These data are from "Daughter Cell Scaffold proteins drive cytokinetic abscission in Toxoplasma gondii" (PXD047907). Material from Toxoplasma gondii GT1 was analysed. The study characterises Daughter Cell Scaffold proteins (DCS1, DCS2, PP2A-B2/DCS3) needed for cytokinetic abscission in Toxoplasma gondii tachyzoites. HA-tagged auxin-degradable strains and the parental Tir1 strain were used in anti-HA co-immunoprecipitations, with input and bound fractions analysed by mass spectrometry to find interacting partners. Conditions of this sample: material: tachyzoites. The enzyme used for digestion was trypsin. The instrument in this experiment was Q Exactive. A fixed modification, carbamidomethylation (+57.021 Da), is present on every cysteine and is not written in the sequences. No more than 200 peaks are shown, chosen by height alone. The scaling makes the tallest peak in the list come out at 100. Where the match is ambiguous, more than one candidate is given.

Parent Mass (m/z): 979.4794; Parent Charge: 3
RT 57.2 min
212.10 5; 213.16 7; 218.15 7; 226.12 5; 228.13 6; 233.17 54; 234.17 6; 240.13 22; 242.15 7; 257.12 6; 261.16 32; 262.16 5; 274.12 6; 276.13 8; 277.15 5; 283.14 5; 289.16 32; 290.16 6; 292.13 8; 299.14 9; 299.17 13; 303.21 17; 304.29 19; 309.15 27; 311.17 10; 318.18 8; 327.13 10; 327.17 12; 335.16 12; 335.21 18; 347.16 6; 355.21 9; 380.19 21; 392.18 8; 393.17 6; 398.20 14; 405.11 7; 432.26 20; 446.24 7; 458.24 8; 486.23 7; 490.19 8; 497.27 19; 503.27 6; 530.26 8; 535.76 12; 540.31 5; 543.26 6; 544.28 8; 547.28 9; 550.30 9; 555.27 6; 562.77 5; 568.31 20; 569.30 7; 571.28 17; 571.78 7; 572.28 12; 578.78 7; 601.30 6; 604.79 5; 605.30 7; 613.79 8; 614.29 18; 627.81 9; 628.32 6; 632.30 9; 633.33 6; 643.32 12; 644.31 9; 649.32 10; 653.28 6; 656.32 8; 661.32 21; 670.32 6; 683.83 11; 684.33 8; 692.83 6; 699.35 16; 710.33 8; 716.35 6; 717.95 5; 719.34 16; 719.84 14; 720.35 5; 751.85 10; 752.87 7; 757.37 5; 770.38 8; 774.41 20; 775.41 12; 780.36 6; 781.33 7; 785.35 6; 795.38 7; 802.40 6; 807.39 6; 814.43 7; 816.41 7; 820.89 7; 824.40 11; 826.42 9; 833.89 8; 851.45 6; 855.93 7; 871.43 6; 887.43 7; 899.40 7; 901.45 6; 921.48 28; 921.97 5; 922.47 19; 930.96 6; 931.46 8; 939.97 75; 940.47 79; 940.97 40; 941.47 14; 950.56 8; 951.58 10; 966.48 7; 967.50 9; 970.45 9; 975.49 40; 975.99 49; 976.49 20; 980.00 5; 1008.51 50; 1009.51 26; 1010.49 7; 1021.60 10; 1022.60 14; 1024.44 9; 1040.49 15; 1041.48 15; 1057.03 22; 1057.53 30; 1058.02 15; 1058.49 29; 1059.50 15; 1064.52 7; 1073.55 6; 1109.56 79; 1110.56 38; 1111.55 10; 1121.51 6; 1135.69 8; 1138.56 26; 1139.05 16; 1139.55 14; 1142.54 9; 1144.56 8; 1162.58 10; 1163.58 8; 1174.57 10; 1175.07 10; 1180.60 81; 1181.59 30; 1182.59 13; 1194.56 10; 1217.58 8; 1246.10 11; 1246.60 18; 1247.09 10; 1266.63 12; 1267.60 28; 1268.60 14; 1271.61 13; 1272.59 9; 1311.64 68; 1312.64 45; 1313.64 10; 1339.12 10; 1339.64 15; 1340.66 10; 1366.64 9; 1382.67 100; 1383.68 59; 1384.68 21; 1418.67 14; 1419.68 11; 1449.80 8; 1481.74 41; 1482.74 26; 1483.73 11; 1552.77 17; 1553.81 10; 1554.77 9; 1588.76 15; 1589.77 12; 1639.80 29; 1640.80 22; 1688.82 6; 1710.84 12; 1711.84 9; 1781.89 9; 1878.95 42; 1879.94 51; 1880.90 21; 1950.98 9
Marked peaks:
* 228.13 = int. LN
* 233.17 = a2
* 234.17 = a2 isotope
* 240.13 = int. APA
* 242.15 = int. AVA
* 261.16 = b2
* 262.16 = b2 isotope
* 299.17 = int. LGQ
* 303.21 = y2
* 311.17 = int. APAA
* 318.18 = b3
* 398.20 = int. PAASA
* 432.26 = y3
* 446.24 = b4
* 486.23 = b5-NH3
* 497.27 = int. PAASAV
* 503.27 = b5
* 530.26 = y4-NH3
* 547.28 = y4
* 633.33 = a7
* 643.32 = b7-H2O
* 644.31 = b7-NH3
* 656.32 = y11++
* 661.32 = b7
* 774.41 = y6
* 775.41 = y6 isotope
* 824.40 = b8
* 855.93 = y16++
* 921.48 = y7
* 930.96 = y18-H2O++
* 931.46 = y18-NH3++
* 939.97 = y18++
* 940.47 = y18++ isotope
* 940.97 = y18++ 2nd isotope
* 941.47 = y18++ 3rd isotope
* 966.48 = y19-H2O++
* 975.49 = y19++
* 975.99 = y19++ isotope
* 976.49 = y19++ 2nd isotope
* 1008.51 = y8
* 1009.51 = y8 isotope
* 1040.49 = b10-H2O
* 1057.03 = y20++
* 1057.53 = y20++ isotope
* 1058.02 = y20++ 2nd isotope
* 1058.49 = b10
* 1059.50 = b10 isotope
* 1109.56 = y9
* 1110.56 = y9 isotope
* 1138.56 = y21++
* 1139.05 = y21++ isotope
* 1139.55 = y21++ 2nd isotope
* 1162.58 = y10-H2O
* 1163.58 = y10-H2O isotope
* 1180.60 = y10
* 1181.59 = y10 isotope
* 1182.59 = y10 2nd isotope
* 1217.58 = y23++
* 1246.10 = y24++
* 1246.60 = y24++ isotope
* 1311.64 = y11
* 1312.64 = y11 isotope
* 1313.64 = y11 2nd isotope
* 1366.64 = b14-H2O
* 1382.67 = y12
* 1383.68 = y12 isotope
* 1384.68 = y12 2nd isotope
* 1481.74 = y13
* 1482.74 = y13 isotope
* 1552.77 = y14
* 1554.77 = b16
* 1639.80 = y15
* 1640.80 = y15 isotope
* 1710.84 = y16
* 1711.84 = y16 isotope
* 1781.89 = y17
* 1878.95 = y18
* 1879.94 = y18 isotope
Call: FLGQGSAYYAPAASAVAMATSFLNDEKR
Probability: 99%
Close rivals: nothing close
PTMs: none; Elemental formula: C131H198N34O41S; Mass error: -0.4 ppm; Explained intensity: 62%; Bond coverage: 23 of 27; Protein's organism: Toxoplasma gondii; Neutral mass: 2935.416 Da; Order taken from the database: F1-L2, S6-A7, L23-N24, K27-R28